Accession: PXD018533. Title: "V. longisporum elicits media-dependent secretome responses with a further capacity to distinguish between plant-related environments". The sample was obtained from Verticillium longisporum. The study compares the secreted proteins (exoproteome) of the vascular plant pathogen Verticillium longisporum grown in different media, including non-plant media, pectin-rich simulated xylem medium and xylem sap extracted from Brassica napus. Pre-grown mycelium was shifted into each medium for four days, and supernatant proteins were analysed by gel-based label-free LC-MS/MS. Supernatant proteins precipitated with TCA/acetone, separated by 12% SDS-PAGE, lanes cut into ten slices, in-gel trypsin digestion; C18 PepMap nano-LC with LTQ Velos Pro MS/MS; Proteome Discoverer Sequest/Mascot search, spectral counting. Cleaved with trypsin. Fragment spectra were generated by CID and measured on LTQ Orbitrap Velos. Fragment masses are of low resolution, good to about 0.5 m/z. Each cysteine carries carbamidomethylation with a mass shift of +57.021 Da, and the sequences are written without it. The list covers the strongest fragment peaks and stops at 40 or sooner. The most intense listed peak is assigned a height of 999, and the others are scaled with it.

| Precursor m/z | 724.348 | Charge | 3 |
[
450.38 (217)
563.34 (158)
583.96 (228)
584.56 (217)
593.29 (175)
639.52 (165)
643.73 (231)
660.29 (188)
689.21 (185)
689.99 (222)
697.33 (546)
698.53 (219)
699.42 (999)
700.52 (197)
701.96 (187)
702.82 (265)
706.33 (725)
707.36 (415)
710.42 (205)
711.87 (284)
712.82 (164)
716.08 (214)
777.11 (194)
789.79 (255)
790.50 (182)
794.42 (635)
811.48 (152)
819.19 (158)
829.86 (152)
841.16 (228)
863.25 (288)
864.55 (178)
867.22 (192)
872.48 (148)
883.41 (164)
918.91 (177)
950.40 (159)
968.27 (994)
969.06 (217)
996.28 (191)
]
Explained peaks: 968.27 b20^2 | 706.33 y7 | 794.42 b9 | 697.33 b8 | 707.36 y7 M+1 | 789.79 b16^2 | 698.53 b8 M+1 | 918.91 b19^2 | 593.29 y6
What it could be:
1. DAVAAGVIPENLDEALNSGVCG (confidence 45%)
2. DAVAAGVIPENIDEALNSGVCG (confidence 45%)
Measured neutral mass: 2170.022 Da